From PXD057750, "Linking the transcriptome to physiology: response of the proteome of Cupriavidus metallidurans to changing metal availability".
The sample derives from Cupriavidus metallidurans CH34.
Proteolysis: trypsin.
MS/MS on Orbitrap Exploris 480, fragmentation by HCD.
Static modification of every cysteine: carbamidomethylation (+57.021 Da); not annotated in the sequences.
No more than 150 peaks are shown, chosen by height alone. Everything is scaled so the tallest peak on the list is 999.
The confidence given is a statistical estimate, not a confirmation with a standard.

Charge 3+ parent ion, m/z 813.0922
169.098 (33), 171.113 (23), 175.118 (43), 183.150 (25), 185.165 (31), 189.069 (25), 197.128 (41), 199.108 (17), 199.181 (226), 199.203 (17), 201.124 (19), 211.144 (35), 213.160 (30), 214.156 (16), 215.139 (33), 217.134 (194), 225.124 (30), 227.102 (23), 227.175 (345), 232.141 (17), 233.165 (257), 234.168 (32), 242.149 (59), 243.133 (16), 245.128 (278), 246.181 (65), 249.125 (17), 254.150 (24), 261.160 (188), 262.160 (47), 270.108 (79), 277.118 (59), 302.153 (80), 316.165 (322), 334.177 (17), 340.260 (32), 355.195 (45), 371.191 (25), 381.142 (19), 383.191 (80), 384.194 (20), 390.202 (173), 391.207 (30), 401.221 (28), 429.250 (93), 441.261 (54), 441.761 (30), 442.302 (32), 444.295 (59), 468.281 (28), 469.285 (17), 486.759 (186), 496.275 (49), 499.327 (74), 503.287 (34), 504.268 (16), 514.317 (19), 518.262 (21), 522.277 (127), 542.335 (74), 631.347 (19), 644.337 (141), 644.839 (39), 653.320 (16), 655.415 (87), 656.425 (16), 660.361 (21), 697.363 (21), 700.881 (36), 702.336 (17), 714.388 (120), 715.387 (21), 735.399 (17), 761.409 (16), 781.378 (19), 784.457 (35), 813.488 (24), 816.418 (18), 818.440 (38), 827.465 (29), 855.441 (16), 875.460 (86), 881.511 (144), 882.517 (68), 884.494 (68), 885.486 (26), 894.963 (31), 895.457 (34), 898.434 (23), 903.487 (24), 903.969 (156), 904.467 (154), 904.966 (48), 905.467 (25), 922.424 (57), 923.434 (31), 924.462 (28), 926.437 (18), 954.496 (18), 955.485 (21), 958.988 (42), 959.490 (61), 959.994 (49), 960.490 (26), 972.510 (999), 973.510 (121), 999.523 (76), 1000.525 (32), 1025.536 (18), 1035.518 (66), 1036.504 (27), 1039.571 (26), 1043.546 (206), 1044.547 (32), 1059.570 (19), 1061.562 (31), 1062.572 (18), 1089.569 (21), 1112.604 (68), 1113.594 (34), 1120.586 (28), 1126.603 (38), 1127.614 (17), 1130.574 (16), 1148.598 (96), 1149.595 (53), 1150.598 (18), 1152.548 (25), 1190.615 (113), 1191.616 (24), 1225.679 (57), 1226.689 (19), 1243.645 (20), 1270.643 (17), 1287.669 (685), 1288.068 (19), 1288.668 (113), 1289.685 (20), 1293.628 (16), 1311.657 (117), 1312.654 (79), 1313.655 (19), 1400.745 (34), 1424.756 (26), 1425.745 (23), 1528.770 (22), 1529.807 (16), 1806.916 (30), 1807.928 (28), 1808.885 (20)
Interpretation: LFELQPGDLIYSGTPEGVGPVVK with a sodium ion in place of a proton (+21.982 Da) (unlocalised), probability 90%
Source protein: Probable 2-keto-4-pentenoate hydratase / 2-oxohepta-3-ene-1,7-dioic acid hydratase (Catechol pathway) oxidoreductase protein (Rmet_0279, Q1LRR1)
Location: 225-247
Organism: Cupriavidus metallidurans
What each peak is:
246.181,y2
442.302,y4
499.327,y5
655.415,y7
784.457,y8
881.511,y9
441.261,y9 2+
1039.571,y11
1126.603,y12
855.441,y17 2+
1806.916,y18
903.969,y18 2+
261.160,b2
390.202,b3
503.287,b4
631.347,b5
922.424,b8
1035.518,b9
1148.598,b10
1311.657,b11
894.963,y18-H2O 2+
958.988,y19-H2O 2+
959.490,y19-NH3 2+
1130.574,b10-H2O
233.165,a2
254.150,internal-VGP
371.191,internal-ELQ
383.191,internal-PEGV
518.262,internal-FELQ
234.168,a2 isotope
262.160,b2 isotope
384.194,internal-PEGV isotope
391.207,b3 isotope
441.761,y9 2+ isotope
656.425,y7 isotope
882.517,y9 isotope
895.457,y18-H2O 2+ isotope
904.467,y18 2+ isotope
904.966,y18 2+ 2nd isotope
905.467,y18 2+ 3rd isotope
923.434,b8 isotope
959.994,y19-NH3 2+ isotope
960.490,y19-NH3 2+ 2nd isotope
1127.614,y12 isotope
1149.595,b10 isotope
1150.598,b10 2nd isotope
1312.654,b11 isotope
1313.655,b11 2nd isotope
1807.928,y18 isotope